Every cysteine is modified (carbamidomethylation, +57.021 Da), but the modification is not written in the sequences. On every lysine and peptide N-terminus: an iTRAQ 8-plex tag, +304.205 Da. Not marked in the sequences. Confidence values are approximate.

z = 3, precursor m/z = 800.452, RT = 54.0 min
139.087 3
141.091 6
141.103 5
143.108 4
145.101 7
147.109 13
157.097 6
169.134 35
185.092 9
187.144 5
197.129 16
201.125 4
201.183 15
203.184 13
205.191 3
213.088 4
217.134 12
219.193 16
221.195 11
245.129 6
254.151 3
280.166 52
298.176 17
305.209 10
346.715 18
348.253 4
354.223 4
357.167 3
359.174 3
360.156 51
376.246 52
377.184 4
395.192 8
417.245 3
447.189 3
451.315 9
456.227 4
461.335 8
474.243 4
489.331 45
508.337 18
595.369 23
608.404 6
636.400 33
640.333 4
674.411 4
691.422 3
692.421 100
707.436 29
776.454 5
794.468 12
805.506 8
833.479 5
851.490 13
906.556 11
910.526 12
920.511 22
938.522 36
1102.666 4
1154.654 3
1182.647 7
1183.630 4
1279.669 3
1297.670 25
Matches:
1. AIFASGSPFDPVTLPSGK (prob. 0.99)
Mods: only the fixed ones | Molecular formula: C97[13C]14H175N25[15N]2O31 | Calculated mass: 2398.3358 Da | Intensity explained: 82% | Protein: Malic enzyme (ME1, A0A452FQE3) | Species: Capra hircus
Peak assignments:
m/z 451.315: y1 +K
m/z 508.337: y2 +G
m/z 595.369: y3 +S
m/z 692.421: y4 +P
m/z 346.715: y4^2+
m/z 805.506: y5 +L
m/z 906.556: y6 +T
m/z 1102.666: y8 +PV
m/z 376.246: b1 +A
m/z 489.331: b2 +I
m/z 636.400: b3 +F
m/z 707.436: b4 +A
m/z 794.468: b5 +S
m/z 851.490: b6 +G
m/z 938.522: b7 +S
m/z 1182.647: b9 +PF
m/z 1297.670: b10 +D
m/z 674.411: y4-18
m/z 776.454: b5-18
m/z 833.479: b6-18
m/z 920.511: b7-18
m/z 348.253: a1
m/z 461.335: a2
m/z 608.404: a3
m/z 910.526: a7
m/z 157.097: internal SP-28
m/z 169.134: internal PV-28
m/z 185.092: internal SP
m/z 197.129: internal PV
m/z 213.088: internal DP
m/z 217.134: internal PF-28
m/z 245.129: internal PF
m/z 280.166: internal PVT-18
m/z 298.176: internal PVT
m/z 360.156: internal PFD
m/z 305.209: whole tag

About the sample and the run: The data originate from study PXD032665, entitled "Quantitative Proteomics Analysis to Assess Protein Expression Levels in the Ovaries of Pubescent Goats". The material is from Capra hircus. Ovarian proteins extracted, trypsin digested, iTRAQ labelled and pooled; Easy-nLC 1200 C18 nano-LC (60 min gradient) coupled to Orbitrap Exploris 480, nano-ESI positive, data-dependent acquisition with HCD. The sample: strain: Anhui white goat; material: ovary; itraq mix: prepubertal and pubertal ovaries. The digestion used trypsin.